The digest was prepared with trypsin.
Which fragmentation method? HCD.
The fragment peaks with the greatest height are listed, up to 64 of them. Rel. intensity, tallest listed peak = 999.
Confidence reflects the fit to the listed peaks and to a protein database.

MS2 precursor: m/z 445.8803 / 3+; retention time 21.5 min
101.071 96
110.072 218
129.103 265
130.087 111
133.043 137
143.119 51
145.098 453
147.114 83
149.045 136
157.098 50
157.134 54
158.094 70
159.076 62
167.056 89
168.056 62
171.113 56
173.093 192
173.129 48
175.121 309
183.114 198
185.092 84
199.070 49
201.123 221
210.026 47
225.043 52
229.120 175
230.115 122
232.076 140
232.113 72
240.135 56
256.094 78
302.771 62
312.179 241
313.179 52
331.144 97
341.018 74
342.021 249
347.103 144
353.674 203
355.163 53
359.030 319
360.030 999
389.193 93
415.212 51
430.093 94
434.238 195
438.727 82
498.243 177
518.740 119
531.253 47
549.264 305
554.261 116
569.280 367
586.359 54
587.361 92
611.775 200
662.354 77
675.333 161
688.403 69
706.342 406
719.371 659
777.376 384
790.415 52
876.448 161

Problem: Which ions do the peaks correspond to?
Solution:
  110.07 immonium H
  133.04 immonium C(cam)
  158.09 y1-NH3
  175.12 y1
  201.12 a2
  229.12 b2
  312.18 y2
  331.14 int. AC[Carbamidomethyl]V
  347.10 int. DAC[Carbamidomethyl]
  353.67 y6++
  389.19 y7++
  438.73 y8++
  498.24 y4
  518.74 y9++
  554.26 y10++
  569.28 y5
  611.78 y11++
  706.34 y6
  777.38 y7
  876.45 y8

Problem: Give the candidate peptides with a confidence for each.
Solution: LDAC[Carbamidomethyl]VAHAGEHR (0.99)
Apparently also in the isolation window: TAGLDTSAR, 2+, precursor 446.23. Ions: b2 173.09, b3 230.12, y4 434.24, y5 549.26, y7 719.37